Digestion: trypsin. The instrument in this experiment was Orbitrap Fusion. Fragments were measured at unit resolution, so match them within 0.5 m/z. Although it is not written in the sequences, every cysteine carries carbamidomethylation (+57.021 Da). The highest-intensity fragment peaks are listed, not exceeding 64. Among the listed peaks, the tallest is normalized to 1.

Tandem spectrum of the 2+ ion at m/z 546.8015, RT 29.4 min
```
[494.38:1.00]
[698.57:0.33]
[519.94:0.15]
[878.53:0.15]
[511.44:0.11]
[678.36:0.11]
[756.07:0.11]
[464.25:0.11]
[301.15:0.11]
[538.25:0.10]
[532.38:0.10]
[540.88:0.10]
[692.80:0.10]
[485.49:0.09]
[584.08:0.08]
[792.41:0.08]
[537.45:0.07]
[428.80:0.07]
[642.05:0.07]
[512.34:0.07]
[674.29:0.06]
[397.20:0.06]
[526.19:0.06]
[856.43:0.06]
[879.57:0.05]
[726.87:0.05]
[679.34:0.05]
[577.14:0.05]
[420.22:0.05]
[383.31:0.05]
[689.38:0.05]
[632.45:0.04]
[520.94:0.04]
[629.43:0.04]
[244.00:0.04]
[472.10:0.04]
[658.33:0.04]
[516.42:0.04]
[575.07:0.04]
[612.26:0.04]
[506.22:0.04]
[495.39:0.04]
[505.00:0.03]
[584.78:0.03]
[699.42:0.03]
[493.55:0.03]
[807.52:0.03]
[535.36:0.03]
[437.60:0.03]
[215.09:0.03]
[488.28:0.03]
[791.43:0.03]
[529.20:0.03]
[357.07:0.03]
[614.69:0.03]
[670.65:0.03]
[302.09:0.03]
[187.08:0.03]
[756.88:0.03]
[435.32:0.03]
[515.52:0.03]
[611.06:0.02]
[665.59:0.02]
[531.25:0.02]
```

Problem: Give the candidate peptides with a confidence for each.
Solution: {"DVSITLYPGK": "99%"}

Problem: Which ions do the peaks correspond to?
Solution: 215.09 b_2; 301.15 y_3; 397.20 b_4-H2O; 464.25 y_4; 488.28 a_5; 629.43 b_6; 678.36 y_6; 679.34 y_6 M+1; 791.43 y_7; 792.41 b_7; 878.53 y_8; 879.57 y_8 M+1

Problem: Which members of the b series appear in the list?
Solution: b2, b6 and b7.